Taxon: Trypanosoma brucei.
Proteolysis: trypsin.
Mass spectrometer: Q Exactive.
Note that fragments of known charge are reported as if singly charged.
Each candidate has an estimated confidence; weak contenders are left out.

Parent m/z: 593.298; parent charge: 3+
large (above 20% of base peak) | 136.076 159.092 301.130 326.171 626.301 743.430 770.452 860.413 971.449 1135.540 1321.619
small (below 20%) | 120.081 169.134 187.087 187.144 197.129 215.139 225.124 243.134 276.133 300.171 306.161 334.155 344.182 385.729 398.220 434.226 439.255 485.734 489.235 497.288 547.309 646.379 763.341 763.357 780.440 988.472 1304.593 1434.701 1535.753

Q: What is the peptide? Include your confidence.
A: (ac)-SLTLWFQPHHENAR (0.99)

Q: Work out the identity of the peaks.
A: imm F 120.081 | imm W 159.092 | a2 215.139 | b2-H2O 225.124 | b2 243.134 | internal FQ 276.133 | internal LW 300.171 | internal WF-CO 306.161 | b3-H2O 326.171 | internal WF 334.155 | b3 344.182 | b4-H2O 439.255 | y8-H2O^2+ 485.734 | y5 626.301 | y6 763.357 | y7 860.413 | y8-NH3 971.449 | y8 988.472 | y9 1135.540 | y10-NH3 1304.593 | y10 1321.619 | y11 1434.701 | y12 1535.753

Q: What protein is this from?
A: Elongation factor 1 gamma, putative (Tb11.01.4750, Q382L7), residues 130 to 143 (other genes whose proteins hold it: 1).